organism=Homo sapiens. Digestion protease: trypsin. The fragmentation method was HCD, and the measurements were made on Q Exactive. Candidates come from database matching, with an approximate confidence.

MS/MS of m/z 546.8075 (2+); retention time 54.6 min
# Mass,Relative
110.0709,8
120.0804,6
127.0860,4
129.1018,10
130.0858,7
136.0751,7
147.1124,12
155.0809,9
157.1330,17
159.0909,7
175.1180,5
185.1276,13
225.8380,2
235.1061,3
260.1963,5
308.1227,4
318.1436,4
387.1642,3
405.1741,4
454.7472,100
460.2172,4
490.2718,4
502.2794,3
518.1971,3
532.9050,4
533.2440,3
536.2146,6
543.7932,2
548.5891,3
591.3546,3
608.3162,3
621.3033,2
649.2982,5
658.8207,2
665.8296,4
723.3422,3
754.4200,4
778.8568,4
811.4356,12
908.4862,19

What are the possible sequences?
IAPGYSMIIK
Match confidence: 0.99

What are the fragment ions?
{"y_8^2+": 454.7472, "y_8": 908.4862, "a_2": 157.1330, "b_2": 185.1276, "y_7": 811.4356, "y_1": 147.1124, "y_1-18": 129.1018, "internal PG": 155.0809, "imm(Y)": 136.0751, "y_1-17": 130.0858, "internal PGYSM": 536.2146, "internal PGYSMI": 649.2982, "y_2": 260.1963, "y_6": 754.4200, "internal GYS": 308.1227, "internal PG-28": 127.0860, "internal PGYS": 405.1741, "internal PGY": 318.1436, "y_5": 591.3546}

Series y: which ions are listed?
y1, y2, y5, y6, y7 and y8.